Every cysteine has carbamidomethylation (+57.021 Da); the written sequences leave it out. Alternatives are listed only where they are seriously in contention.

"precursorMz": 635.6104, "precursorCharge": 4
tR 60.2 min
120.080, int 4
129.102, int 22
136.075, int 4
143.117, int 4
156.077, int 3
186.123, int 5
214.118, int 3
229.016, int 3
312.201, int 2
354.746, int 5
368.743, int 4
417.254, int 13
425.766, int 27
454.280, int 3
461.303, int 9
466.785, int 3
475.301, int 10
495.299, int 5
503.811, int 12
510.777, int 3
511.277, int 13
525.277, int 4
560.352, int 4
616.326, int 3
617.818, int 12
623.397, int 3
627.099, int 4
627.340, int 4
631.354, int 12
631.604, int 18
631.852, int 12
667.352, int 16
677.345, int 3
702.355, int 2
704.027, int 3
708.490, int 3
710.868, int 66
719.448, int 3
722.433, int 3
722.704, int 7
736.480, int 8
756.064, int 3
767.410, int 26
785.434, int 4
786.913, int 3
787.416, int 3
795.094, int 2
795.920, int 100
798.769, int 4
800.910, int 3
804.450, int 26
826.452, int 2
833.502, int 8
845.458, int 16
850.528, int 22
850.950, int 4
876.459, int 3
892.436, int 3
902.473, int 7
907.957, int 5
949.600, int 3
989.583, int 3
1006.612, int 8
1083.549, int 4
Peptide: KGIRPAINVGLSVSRVGSAAQTRAM
Certainty: 99%
Other candidates: none
Modifications: none | Calculated mass: 2538.4177 Da | Matched intensity: 79% | Species: Homo sapiens
Marked peaks: 186.12 (b2); 214.12 (NV internal); 312.20 (b6++); 368.74 (b7++); 417.25 (b8-NH3++); 425.77 (b8++); 466.79 (b9-NH3++); 475.30 (b9++); 495.30 (b10-NH3++); 503.81 (b10++); 560.35 (b11++); 617.82 (y12++); 623.40 (b6); 631.35 (precursor-NH3++++); 631.60 (precursor-NH3++++ isotope); 631.85 (precursor-NH3++++ 2nd isotope); 667.35 (y13++); 677.35 (y6); 702.36 (y14-NH3++); 708.49 (a7); 710.87 (y14++); 719.45 (b7-NH3); 736.48 (b7); 767.41 (y15++); 785.43 (y23+++); 786.91 (y16-H2O++); 787.42 (y16-NH3++); 795.92 (y16++); 804.45 (y24+++); 833.50 (b8-NH3); 845.46 (y17++); 850.53 (b8); 892.44 (y9); 902.47 (y18++); 949.60 (b9); 989.58 (b10-NH3); 1006.61 (b10)

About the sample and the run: Species sampled: Homo sapiens. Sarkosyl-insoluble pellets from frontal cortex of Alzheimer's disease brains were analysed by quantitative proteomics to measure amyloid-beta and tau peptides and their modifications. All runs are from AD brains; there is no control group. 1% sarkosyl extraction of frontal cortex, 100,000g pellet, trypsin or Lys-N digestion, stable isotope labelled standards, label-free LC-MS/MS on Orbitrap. Conditions of this sample: material: frontal cortex; clinical group: Alzheimer's disease. Digestion was done with Lys-N. The instrument was Orbitrap Eclipse, and the fragmentation method was HCD.